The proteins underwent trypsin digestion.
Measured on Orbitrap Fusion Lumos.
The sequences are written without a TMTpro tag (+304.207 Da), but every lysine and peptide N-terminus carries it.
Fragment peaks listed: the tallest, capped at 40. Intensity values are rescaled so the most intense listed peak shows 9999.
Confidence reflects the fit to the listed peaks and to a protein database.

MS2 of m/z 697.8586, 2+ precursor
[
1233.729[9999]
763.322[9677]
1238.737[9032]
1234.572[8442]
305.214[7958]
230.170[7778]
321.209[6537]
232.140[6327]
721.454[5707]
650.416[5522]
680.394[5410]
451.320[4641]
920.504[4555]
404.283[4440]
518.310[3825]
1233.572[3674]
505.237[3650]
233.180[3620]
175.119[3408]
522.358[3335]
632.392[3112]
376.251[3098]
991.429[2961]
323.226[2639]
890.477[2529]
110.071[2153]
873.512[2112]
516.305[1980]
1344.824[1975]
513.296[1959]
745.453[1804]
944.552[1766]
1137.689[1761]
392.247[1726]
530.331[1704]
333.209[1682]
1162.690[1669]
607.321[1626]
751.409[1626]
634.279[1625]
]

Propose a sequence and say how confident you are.
VLDEESGEGR, confident, 99%

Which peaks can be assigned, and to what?
175.119 (y(1)); 232.140 (y(2)); 305.214 (whole tag); 404.283 (b(1)); 505.237 (y(5)); 632.392 (b(3)); 634.279 (y(6)); 763.322 (y(7)); 890.477 (b(5)); 991.429 (y(9))

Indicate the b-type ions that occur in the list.
b1, b3 and b5.

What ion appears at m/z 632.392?
The identity of the m/z 632.392 peak is b(3): the first 3 residues (VLD), charge 1+.

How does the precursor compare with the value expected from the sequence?
The deviation from the calculated m/z of 697.8578 is +1.2 ppm.